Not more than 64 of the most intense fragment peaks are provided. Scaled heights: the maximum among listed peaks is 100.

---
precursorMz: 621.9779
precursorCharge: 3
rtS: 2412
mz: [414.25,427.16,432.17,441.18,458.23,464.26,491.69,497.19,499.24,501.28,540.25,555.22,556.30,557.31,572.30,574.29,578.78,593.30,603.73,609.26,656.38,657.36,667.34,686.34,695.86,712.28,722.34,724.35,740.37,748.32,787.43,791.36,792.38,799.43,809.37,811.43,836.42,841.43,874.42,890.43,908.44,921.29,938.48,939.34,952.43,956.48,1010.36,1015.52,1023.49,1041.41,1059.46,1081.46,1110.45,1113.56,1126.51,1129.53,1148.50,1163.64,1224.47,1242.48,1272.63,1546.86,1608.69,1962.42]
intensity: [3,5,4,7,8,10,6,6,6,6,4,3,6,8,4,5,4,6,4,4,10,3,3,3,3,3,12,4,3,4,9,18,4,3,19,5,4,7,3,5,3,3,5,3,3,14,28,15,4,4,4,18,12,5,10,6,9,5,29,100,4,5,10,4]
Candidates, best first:
1) HINVEESVDGQVVSSHK, 99%
Mods: none; Bond coverage: 9 of 16; Protein: Keratin, type I cytoskeletal 15 (KRT15, P19012); Observed mass: 1862.912 Da; Peptide ends: one end was not made by the enzyme
Assigned peaks: 458.23 y4, 557.31 y5, 656.38 y6, 956.48 y9, 464.26 b4, 593.30 b5, 722.34 b6, 809.37 b7, 908.44 b8, 1023.49 b9, 938.48 y9-H2O, 791.36 b7-H2O, 890.43 b8-H2O

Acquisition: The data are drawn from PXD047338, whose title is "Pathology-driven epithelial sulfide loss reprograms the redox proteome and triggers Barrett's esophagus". Sampled organism(s): Homo sapiens. Digestion enzyme: trypsin. MS used: timsTOF Pro 2.